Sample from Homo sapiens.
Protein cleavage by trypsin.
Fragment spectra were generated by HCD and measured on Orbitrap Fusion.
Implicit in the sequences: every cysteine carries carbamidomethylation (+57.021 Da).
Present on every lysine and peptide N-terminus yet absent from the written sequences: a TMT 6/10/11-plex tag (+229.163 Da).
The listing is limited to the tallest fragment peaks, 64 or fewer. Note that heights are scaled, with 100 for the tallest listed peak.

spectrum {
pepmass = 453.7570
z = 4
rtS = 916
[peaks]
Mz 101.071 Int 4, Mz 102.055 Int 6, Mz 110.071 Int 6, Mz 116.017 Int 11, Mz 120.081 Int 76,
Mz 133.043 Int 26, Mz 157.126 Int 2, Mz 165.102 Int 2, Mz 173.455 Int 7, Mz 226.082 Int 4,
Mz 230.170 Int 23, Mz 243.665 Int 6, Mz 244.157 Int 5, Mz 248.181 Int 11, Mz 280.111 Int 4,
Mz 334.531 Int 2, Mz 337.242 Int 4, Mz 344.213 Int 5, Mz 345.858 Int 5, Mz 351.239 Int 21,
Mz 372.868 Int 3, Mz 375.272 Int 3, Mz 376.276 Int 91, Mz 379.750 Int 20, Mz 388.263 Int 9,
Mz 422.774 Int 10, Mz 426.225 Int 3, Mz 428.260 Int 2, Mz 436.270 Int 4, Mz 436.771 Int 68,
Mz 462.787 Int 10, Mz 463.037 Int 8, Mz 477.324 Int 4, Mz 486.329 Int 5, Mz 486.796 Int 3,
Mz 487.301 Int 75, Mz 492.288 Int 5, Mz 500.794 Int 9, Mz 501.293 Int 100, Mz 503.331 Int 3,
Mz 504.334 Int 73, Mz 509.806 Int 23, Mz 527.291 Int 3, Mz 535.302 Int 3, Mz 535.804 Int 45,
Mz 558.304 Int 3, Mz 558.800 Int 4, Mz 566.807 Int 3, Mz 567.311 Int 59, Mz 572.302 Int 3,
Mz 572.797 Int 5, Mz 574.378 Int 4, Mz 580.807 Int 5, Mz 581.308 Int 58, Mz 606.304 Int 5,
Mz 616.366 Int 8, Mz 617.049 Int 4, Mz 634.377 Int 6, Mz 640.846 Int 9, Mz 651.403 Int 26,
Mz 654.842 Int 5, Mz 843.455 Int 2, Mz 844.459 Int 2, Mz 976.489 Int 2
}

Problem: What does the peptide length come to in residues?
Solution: Length: 9 residues.

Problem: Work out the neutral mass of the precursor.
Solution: The m/z less the proton mass (1.00728), all multiplied by 4, is 1810.999 Da.

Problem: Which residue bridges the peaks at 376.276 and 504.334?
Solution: The residue mass of glutamine (Q) is 128.059, which matches the gap of 128.058.

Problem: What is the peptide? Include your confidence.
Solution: NKGNECFQK
Reliability: 99%

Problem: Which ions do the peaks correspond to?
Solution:
376.28,y1
504.33,y2
651.40,y3
344.21,b1
351.24,b2 2+
379.75,b3 2+
436.77,b4 2+
501.29,b5 2+
581.31,b6 2+
654.84,b7 2+
244.16,y2-NH3 2+
634.38,y3-NH3
428.26,b4-NH3 2+
492.29,b5-H2O 2+
572.30,b6-H2O 2+
572.80,b6-NH3 2+
101.07,imm(Q)
102.06,imm(E)
120.08,imm(F)
133.04,imm(C(cam))
230.17,tag ion

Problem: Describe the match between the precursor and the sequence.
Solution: Calculated m/z 453.7565 implies an error of +1.1 ppm.

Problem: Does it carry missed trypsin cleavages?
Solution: Yes, 1: after K2.

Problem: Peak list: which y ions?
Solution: y1, y2 and y3.

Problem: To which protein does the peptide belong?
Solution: Stress-induced-phosphoprotein 1 (STIP1, P31948), residues 365 to 373.